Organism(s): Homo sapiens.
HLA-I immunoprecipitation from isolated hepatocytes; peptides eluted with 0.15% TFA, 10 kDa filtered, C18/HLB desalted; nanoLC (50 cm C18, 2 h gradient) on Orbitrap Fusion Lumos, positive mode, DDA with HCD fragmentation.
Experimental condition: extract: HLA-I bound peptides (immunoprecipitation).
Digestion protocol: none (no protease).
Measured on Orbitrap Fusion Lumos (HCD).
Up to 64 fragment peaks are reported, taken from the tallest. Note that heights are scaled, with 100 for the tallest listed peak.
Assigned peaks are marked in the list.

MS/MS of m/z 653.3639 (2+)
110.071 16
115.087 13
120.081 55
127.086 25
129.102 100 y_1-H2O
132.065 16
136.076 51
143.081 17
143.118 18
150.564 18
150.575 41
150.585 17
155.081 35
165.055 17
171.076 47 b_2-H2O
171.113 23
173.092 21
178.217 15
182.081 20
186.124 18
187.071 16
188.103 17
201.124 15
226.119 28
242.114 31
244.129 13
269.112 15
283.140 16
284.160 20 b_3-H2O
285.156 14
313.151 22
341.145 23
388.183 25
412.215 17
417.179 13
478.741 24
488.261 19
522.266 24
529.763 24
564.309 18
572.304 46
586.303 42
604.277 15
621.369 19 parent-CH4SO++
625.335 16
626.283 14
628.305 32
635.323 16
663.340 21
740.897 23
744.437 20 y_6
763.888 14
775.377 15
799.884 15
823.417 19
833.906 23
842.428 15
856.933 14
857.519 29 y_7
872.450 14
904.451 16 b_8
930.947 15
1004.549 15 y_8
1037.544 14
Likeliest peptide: STIM[Oxidation]LDNIVRK
Posterior probability: 90%
Alternative assignments: nothing close
Formula: C55H100N16O18S
Theoretical neutral mass: 1304.7122 Da
Explained intensity: 18%
Bond coverage: 4 of 10
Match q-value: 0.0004
Protein match: Transcription intermediary factor 1-alpha (TRIM24, O15164)
Residues: 631-641